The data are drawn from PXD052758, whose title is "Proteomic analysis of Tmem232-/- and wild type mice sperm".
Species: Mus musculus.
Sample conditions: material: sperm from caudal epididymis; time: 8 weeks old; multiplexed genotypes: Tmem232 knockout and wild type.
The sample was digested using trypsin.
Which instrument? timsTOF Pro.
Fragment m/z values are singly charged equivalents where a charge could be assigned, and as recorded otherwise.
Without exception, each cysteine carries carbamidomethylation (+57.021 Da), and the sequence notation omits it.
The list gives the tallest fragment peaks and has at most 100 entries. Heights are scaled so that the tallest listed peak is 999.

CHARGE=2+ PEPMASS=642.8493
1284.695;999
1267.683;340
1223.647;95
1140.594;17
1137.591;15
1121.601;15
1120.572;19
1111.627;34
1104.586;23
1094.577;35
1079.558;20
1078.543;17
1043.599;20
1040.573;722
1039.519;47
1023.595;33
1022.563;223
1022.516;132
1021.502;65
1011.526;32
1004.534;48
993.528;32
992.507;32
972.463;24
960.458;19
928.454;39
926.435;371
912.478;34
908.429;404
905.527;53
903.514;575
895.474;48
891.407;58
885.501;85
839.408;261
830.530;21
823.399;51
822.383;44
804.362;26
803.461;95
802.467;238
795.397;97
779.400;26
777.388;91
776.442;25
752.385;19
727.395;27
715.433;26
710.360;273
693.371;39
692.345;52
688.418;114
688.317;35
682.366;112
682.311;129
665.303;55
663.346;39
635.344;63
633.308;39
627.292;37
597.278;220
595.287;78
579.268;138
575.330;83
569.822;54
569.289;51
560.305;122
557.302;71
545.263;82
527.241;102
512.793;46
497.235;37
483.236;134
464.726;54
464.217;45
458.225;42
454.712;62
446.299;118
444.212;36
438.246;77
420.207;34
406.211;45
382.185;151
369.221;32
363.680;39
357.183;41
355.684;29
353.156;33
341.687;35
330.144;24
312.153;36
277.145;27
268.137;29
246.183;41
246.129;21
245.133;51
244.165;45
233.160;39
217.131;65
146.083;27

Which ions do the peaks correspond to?
246.183 y2 +VK; 446.299 y4 +SL; 575.330 y5 +E; 688.418 y6 +I; 802.467 y7 +N; 903.514 y8 +T; 1040.573 y9 +H; 1111.627 y10 +A; 245.133 b2 +[+26.0157]-FA; 382.185 b3 +H; 483.236 b4 +T; 597.278 b5 +N; 710.360 b6 +I; 355.684 b6++; 839.408 b7 +E; 420.207 b7++; 926.435 b8 +S; 1039.519 b9 +L; 885.501 y8-H2O; 1022.563 y9-H2O; 1094.577 y10-NH3; 579.268 b5-H2O; 692.345 b6-H2O; 822.383 b7-NH3; 908.429 b8-H2O; 454.712 b8-H2O++; 1021.502 b9-H2O; 1120.572 b10-H2O; 217.131 a2; 682.366 a6; 1011.526 a9; 1284.695 precursor; 353.156 internal HTN; 444.212 internal NIES; 458.225 internal TNIE

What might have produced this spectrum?
[+26.0157]-FAHTNIESLVK
Est. probability: 90%

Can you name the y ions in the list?
y2, y4, y5, y6, y7, y8, y9 and y10.

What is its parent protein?
Protein disulfide-isomerase A3 (Pdia3, P27773), residues 184 to 194.

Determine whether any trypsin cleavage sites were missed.
No.

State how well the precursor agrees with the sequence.
The m/z should be 642.8510 in theory, so the error is -2.6 ppm.